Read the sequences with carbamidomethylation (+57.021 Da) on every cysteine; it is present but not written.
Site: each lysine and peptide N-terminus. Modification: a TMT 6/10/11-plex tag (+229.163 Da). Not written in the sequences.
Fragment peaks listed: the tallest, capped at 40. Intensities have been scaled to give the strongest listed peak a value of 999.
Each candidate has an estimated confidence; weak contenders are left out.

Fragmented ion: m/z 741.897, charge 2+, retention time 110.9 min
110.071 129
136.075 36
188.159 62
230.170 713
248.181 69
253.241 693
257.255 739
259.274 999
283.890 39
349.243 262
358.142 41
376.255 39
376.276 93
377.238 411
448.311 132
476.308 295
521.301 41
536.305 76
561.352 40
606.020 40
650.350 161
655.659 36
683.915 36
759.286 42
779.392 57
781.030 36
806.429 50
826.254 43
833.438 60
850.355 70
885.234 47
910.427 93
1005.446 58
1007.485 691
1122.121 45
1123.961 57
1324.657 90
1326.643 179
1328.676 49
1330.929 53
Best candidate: FVPMENCK (99%)
Theoretical neutral mass: 1481.7776 Da; Share of listed intensity explained: 45%; Backbone bonds with an ion: 7 of 7; Protein match: Uncharacterized protein (MGAL_10B021685, A0A8B6E213); Species: Mytilus galloprovincialis; Residues the ladder does not order: none
Annotated peaks:
110.071 129 ?
136.075 36 ?
188.159 62 ?
230.170 713 intact tag
248.181 69 ?
253.241 693 ?
257.255 739 ?
259.274 999 ?
283.890 39 ?
349.243 262 a1+
358.142 41 internal-PME
376.255 39 ?
376.276 93 y1+
377.238 411 b1+
448.311 132 a2+
476.308 295 b2+
521.301 41 ?
536.305 76 y2+
561.352 40 ?
606.020 40 ?
650.350 161 y3+
655.659 36 ?
683.915 36 ?
759.286 42 ?
779.392 57 y4+
781.030 36 ?
806.429 50 ?
826.254 43 ?
833.438 60 b5+
850.355 70 ?
885.234 47 ?
910.427 93 y5+
1005.446 58 ?
1007.485 691 y6+
1122.121 45 ?
1123.961 57 ?
1324.657 90 ?
1326.643 179 ?
1328.676 49 ?
1330.929 53 ?

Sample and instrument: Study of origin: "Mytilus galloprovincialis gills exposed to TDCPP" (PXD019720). The sample originates from Mytilus galloprovincialis. Protein cleavage by trypsin. For these measurements the instrument was LTQ Orbitrap Elite.